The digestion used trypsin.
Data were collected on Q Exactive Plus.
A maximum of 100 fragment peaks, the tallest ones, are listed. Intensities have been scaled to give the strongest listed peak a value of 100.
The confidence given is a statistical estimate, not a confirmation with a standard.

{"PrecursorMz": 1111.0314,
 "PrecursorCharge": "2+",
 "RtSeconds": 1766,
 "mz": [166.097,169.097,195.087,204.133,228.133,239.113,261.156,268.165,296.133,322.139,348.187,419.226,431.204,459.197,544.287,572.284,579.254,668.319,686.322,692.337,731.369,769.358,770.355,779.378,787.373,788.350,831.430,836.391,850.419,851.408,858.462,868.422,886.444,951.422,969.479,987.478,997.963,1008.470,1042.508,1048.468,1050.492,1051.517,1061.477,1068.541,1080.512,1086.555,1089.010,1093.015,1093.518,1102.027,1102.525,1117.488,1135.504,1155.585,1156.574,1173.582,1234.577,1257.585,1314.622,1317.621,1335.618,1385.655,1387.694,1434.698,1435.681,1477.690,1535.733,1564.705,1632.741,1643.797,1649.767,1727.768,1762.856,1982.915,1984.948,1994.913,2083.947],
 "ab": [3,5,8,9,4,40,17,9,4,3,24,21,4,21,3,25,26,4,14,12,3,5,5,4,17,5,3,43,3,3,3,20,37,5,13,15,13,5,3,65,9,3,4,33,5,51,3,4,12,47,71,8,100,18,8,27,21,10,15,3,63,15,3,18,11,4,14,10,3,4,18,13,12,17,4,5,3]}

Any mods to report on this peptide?
Yes. On the peptide: carbamidomethylation on C17.

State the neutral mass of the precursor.
The expression (m/z − 1.00728) × 2 evaluates to 2220.048 Da.

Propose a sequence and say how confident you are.
HTGYLNTVTVSPDGSLC[Carbamidomethyl]ASGGK
ID confidence: near certain

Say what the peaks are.
ion	m/z
y2	204.133
internal LN	228.133
b2	239.113
y3	261.156
b3	296.133
internal TGY	322.139
y4	348.187
y5	419.226
a4	431.204
b4	459.197
a5	544.287
b5	572.284
y6	579.254
y14^2+	668.319
b6	686.322
y7	692.337
b7-H2O	769.358
b7-NH3	770.355
y8	779.378
b7	787.373
y9	836.391
b8-H2O	868.422
b8	886.444
y10	951.422
b9-H2O	969.479
b9	987.478
y21^2+	1042.508
y11	1048.468
b10-H2O	1068.541
b10	1086.555
precursor-H2O^2+	1102.027
precursor-NH3^2+	1102.525
y12-H2O	1117.488
y12	1135.504
b11-H2O	1155.585
b11-NH3	1156.574
b11	1173.582
y13	1234.577
y14-H2O	1317.621
y14	1335.618
b13	1385.655
y15	1434.698
y16	1535.733
y17-NH3	1632.741
y17	1649.767
y18	1762.856
y20	1982.915

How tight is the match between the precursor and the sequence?
The error is +0.1 ppm relative to the theoretical m/z of 1111.0313.

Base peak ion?
m/z 1135.504 is assigned as y12, that is, the last 12 residues (SPDGSLCASGGK), charge 1+.

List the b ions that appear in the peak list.
b2, b3, b4, b5, b6, b7, b8, b9, b10, b11 and b13.